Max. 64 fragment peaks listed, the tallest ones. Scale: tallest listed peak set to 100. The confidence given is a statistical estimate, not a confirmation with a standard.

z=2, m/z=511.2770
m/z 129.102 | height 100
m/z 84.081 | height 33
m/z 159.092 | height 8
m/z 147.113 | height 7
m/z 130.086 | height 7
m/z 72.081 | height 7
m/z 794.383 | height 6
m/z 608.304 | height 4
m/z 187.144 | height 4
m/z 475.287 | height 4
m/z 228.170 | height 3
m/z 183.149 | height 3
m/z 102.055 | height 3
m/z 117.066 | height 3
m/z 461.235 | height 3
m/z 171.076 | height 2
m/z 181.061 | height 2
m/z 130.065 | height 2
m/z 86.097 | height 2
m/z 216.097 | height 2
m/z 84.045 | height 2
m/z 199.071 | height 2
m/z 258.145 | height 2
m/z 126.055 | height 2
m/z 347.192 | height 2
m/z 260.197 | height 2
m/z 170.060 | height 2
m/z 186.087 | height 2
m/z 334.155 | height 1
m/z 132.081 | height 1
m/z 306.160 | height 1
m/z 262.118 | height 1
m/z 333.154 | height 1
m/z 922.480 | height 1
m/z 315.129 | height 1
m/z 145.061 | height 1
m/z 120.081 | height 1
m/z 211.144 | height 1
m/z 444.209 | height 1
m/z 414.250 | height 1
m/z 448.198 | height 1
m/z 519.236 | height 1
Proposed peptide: VKWFNAEK
Conf.: 0.99
Chemical formula: C49H72N12O12
Share of listed intensity explained: 84%
Neutral mass: 1020.539 Da
Order not shown by the fragments: A6-E7
Assigned peaks: 72.081 Imm-V; 84.045 Imm-E-H2O; 84.081 Imm-K-NH3; 102.055 Imm-E; 120.081 Imm-F; 129.102 y1-H2O; 130.086 y1-NH3; 147.113 y1; 159.092 Imm-W; 211.144 b2-NH3; 228.170 b2; 258.145 y2-H2O; 315.129 internal-NAE; 333.154 internal-FNA; 347.192 y3; 414.250 b3; 444.209 y4-NH3; 448.198 internal-WFN; 461.235 y4; 519.236 internal-WFNA; 608.304 y5; 794.383 y6; 922.480 y7

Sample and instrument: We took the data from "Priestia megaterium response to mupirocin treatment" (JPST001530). The origin of the sample is Priestia megaterium NBRC 15308 = ATCC 14581. Experimental condition: strain: NBRC 15308 (ATCC 14581). For digestion, trypsin was used. MS/MS acquired on Q Exactive.